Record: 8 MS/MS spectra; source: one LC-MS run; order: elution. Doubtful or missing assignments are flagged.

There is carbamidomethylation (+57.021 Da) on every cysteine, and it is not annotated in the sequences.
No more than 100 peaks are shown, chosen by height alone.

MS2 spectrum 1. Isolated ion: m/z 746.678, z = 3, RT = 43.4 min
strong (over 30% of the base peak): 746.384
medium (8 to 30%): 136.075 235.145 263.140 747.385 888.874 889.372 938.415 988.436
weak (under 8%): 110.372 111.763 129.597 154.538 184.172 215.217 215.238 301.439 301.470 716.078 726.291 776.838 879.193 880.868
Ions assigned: 136.075: immonium Y | 235.145: a2 | 263.140: b2 | 776.838: y14 2+ | 888.874: y16 2+ | 889.372: y16 2+ iso1 | 938.415: y17 2+
Interpretation: YVVVSHTAGSTCDNPASCRR isolated at M+1
Certainty: 0.60
Lower-ranked matches: none of these (confidence 0.40)
Measured neutral mass: 2237.012 Da (M+1 peak)

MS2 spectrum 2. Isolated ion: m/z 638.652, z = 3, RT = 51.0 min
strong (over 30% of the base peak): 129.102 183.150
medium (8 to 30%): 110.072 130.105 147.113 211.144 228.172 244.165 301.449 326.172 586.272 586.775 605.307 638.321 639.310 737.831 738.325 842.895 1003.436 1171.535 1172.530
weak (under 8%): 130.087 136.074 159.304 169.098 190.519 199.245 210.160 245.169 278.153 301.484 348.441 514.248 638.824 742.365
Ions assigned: 110.072: immonium H | 129.102: y1-H2O | 130.087: y1-NH3 | 130.105: y1-H2O iso1 | 147.113: y1 | 169.098: internal-PA | 210.160: b2-H2O | 211.144: b2-NH3 | 228.172: b2 | 278.153: y2 | 326.172: internal-PLD | 514.248: internal-PLDTS | 586.272: y10 2+ | 586.775: y10 2+ iso1 | 605.307: y5 | 737.831: y13 2+ | 742.365: y6 | 842.895: y15 2+ | 1003.436: y8 | 1171.535: y10 | 1172.530: y10 iso1
Interpretation: KVPLDTSPATCHNNVMK isolated at M+2
Certainty: 0.99
Matched intensity: 66%; Measured neutral mass: 1912.934 Da (M+2 peak)

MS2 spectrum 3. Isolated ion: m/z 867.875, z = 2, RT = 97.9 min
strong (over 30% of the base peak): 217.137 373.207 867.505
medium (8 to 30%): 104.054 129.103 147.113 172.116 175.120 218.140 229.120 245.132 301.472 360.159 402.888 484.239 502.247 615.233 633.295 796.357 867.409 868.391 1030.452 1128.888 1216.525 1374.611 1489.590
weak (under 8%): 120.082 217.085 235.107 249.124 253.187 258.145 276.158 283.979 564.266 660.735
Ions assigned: 104.054: immonium M | 129.103: y1-H2O | 147.113: y1 | 217.137: a2 | 218.140: a2 iso1 | 229.120: internal-ID | 235.107: internal-AY | 245.132: b2 | 258.145: y2-H2O | 276.158: y2 | 360.159: b3 | 373.207: y3 | 484.239: y4-H2O | 502.247: y4 | 615.233: b6-H2O | 633.295: y5 | 796.357: y6 | 1030.452: y8 | 1216.525: y10 | 1374.611: y12 | 1489.590: y13
Interpretation: MIDTGDAYAYMEPEK isolated at M+1
Certainty: 0.99
Matched intensity: 66%; Measured neutral mass: 1733.735 Da (M+1 peak)

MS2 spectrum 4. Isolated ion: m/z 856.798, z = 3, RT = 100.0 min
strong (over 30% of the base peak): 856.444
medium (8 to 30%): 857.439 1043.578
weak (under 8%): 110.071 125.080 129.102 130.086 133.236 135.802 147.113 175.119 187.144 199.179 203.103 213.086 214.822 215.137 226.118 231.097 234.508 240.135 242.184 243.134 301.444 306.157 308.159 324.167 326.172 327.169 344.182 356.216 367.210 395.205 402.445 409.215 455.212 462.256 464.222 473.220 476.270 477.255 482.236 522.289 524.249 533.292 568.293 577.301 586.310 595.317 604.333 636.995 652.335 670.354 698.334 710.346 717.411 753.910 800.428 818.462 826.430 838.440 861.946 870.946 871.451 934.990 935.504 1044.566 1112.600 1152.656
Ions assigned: 129.102: y1-H2O | 130.086: y1-NH3 | 147.113: y1 | 203.103: a2 | 213.086: b2-H2O | 231.097: b2 | 326.172: b3-H2O | 327.169: internal-PQT | 344.182: b3 | 356.216: internal-LEL | 455.212: b4-H2O | 473.220: b4 | 476.270: y4 | 522.289: y9 2+ | 568.293: b5-H2O | 586.310: b5 | 604.333: y5 | 698.334: internal-PVEKED | 717.411: y6 | 753.910: b13-H2O 2+ | 818.462: y7 | 861.946: y15-H2O 2+ | 870.946: y15 2+ | 871.451: y15 2+ iso1 | 934.990: y16 2+ | 1043.578: y9 | 1112.600: y19 2+ | 1152.656: b10
Interpretation: ETLELLKPVEKEDPQTLQSLEK isolated at M+1
Certainty: 0.99
Matched intensity: 26%; Measured neutral mass: 2567.372 Da (M+1 peak)

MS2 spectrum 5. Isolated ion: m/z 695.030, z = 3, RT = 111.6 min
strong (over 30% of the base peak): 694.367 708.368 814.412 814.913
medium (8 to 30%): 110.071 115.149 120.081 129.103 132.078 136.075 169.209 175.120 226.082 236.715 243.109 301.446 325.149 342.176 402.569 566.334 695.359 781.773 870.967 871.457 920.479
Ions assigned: 175.120: y1 | 226.082: b2-NH3 | 243.109: b2 | 325.149: b3-NH3 | 342.176: b3 | 708.368: y12 2+ | 814.412: y14 2+ | 814.913: y14 2+ iso1 | 870.967: y15 2+ | 920.479: y16 2+
Interpretation: NQVIPDLQAAGWSELRER isolated at M+1
Certainty: 0.90
Matched intensity: 45%; Measured neutral mass: 2082.068 Da (M+1 peak)

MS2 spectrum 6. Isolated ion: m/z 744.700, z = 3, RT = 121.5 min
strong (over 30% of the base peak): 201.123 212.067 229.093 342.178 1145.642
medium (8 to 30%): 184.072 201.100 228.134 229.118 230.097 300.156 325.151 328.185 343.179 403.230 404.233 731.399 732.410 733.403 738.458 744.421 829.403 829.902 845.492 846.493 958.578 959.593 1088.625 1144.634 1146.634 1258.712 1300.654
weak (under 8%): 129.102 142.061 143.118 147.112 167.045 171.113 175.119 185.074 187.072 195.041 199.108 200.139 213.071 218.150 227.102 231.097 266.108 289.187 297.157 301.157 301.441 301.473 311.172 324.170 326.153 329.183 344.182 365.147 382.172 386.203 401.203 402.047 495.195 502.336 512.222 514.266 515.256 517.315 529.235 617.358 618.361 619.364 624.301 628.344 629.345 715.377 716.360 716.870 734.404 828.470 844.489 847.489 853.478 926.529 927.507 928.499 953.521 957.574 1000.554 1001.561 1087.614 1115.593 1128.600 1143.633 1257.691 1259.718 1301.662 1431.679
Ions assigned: 175.119: y1 | 201.123: a2 | 229.118: b2 | 328.185: b3 | 502.336: y4 | 716.360: y12 2+ | 738.458: y6 | 829.403: y14 2+ | 829.902: y14 2+ iso1 | 853.478: y7 | 1000.554: y8 | 1001.561: y8 iso1 | 1115.593: y9 | 1300.654: y11 | 1301.662: y11 iso1 | 1431.679: y12
Interpretation: DLVASSPEMGQDFDHVTLLR isolated at M+2
Certainty: 0.99
Matched intensity: 17%; Measured neutral mass: 2231.078 Da (M+2 peak)

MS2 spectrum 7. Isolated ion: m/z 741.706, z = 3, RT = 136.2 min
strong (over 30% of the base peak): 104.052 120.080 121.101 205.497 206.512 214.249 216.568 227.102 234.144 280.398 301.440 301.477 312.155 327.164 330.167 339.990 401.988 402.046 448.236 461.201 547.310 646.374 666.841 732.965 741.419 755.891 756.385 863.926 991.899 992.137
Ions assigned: 104.052: immonium M | 234.144: y2 | 312.155: b3-H2O | 327.164: internal-QTP | 330.167: b3 | 448.236: y4 | 461.201: b4 | 547.310: y5 | 646.374: y6
Interpretation: DTLMISQTPEVTCVVVDVSK isolated at M+2
Certainty: 0.80
Lower-ranked matches: DTLMISQ[Deamidated]TPEVTCVVVDVSK isolated at M+1 (confidence 0.10)
Measured neutral mass: 2222.096 Da (M+2 peak)

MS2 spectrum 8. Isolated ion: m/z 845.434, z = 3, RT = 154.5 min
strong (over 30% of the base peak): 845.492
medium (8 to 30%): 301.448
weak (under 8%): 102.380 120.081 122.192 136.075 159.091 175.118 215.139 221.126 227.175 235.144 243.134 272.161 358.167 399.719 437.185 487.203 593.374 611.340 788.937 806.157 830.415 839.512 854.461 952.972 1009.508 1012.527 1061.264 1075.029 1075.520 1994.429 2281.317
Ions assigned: 120.081: immonium F | 175.118: y1 | 272.161: b3 | 830.415: y15 2+ | 952.972: y17 2+ | 1009.508: y18 2+ | 1075.029: y19 2+
Interpretation: TGILMLNMGGPETVGEVQDFLRR isolated at M+1
Certainty: 0.90
Matched intensity: 14%; Organism: Sus scrofa; Measured neutral mass: 2533.280 Da (M+1 peak)

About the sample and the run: Taxonomy: Sus scrofa domesticus. The sample was digested using trypsin. Run on Q Exactive HF, fragmented with HCD.